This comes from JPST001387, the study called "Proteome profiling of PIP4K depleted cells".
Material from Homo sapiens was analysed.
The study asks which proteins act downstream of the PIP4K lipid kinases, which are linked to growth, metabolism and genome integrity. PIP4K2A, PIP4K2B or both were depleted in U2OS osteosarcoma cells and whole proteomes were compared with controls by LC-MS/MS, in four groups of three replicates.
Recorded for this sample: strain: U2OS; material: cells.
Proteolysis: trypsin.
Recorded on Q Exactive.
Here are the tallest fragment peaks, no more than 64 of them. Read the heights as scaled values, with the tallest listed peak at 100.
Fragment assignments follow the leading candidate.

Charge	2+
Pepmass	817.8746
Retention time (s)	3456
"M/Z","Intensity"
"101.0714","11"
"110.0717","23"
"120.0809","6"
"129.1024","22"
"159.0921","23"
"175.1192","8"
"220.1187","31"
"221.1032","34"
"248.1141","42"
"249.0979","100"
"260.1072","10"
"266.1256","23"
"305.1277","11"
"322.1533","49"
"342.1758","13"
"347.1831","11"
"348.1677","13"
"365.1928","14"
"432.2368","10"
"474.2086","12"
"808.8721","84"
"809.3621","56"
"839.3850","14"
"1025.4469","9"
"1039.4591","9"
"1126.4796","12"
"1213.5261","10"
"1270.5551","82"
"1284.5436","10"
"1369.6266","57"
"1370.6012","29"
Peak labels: y1 175.1192, y3 432.2368, y6 839.3850, y8 1039.4591, y9 1126.4796, y10 1213.5261, y11 1270.5551, y12 1369.6266, b2 266.1256, b3 365.1928, b2-H2O 248.1141, b2-NH3 249.0979, b3-H2O 347.1831, b3-NH3 348.1677, a1 101.0714, precursor-H2O++ 808.8721, precursor-NH3++ 809.3621, imm H 110.0717, imm F 120.0809, imm W 159.0921
Candidates, best first:
  QHVGSSAEFMEAWR - very high
Modified residues: none
Molecular formula: C71H103N21O22S
Error: +2.4 ppm
Matched intensity: 73%
Cleavages seen: 8 of 13
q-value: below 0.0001
Observed mass: 1633.735 Da